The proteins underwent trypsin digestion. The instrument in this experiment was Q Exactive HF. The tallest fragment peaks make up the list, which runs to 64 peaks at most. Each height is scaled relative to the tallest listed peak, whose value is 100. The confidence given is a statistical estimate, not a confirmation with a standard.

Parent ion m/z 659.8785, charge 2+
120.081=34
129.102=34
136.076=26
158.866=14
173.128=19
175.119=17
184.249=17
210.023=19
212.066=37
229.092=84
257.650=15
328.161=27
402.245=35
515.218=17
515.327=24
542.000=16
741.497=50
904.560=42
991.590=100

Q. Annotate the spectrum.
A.
- 175.12: y1
- 402.25: y4
- 515.33: y5
- 741.50: y7
- 904.56: y8
- 991.59: y9
- 229.09: b2
- 328.16: b3
- 212.07: b2-NH3
- 136.08: Y immonium

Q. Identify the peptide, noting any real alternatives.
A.
1) NNVSYLIIGGLR - 0.99

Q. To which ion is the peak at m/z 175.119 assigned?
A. The peak at m/z 175.119 is the ion y1, which here means the last residue (R), charge 1+.